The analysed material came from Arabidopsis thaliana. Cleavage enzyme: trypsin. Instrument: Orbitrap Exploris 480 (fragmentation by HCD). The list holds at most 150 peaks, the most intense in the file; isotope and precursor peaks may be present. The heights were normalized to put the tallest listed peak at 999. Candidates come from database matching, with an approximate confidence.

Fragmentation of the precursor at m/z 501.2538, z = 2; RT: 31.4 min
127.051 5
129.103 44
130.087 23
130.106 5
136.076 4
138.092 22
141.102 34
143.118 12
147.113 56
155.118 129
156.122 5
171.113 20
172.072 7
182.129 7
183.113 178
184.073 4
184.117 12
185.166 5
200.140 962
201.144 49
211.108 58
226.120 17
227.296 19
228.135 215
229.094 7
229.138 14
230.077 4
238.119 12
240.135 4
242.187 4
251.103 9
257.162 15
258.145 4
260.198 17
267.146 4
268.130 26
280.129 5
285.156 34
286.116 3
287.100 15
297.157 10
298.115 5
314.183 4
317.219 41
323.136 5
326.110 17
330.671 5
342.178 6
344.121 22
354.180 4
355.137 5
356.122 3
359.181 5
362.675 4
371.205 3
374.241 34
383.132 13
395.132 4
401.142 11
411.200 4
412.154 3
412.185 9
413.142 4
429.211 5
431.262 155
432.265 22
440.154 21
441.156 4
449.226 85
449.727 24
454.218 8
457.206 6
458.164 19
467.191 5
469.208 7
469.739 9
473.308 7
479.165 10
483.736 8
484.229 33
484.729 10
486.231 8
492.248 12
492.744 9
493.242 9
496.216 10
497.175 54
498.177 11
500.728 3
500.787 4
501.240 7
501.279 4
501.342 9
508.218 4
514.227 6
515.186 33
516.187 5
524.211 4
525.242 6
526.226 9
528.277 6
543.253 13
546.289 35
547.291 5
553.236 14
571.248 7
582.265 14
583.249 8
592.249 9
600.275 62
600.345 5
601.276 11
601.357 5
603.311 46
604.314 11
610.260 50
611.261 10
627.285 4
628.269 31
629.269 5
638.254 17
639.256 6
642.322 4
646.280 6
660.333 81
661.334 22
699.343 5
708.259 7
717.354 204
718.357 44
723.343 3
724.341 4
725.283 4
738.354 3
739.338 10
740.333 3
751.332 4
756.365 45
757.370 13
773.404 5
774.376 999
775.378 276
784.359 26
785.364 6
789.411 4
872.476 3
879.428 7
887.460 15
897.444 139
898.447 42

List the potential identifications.
NLGGGGDGGGIK
ID confidence: almost certain, 99%

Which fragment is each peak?
147.113 y1 +K | 260.198 y2 +I | 317.219 y3 +G | 374.241 y4 +G | 431.262 y5 +G | 546.289 y6 +D | 603.311 y7 +G | 660.333 y8 +G | 330.671 y8(2+) | 717.354 y9 +G | 359.181 y9(2+) | 774.376 y10 +G | 887.460 y11 +L | 228.135 b2 +NL | 285.156 b3 +G | 342.178 b4 +G | 571.248 b7 +GGD | 628.269 b8 +G | 129.103 y1-H2O | 130.087 y1-NH3 | 242.187 y2-H2O | 528.277 y6-H2O | 642.322 y8-H2O | 699.343 y9-H2O | 756.365 y10-H2O | 211.108 b2-NH3 | 267.146 b3-H2O | 268.130 b3-NH3 | 553.236 b7-H2O | 610.260 b8-H2O | 725.283 b10-NH3 | 200.140 a2 | 257.162 a3 | 314.183 a4 | 543.253 a7 | 600.275 a8 | 492.248 parent-H2O(2+) | 143.118 internal LG-CO | 171.113 internal LG | 172.072 internal GGG | 229.094 internal GGGG | 230.077 internal GGD | 287.100 internal GGGD | 130.106 y1-H2O+i | 201.144 a2+i | 229.138 b2+i | 432.265 y5+i | 547.291 y6+i | 601.276 a8+i | 604.314 y7+i | 611.261 b8-H2O+i | 629.269 b8+i | 661.334 y8+i | 718.357 y9+i | 757.370 y10-H2O+i | 775.378 y10+i

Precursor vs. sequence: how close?
The error is -0.7 ppm relative to the theoretical m/z of 501.2542.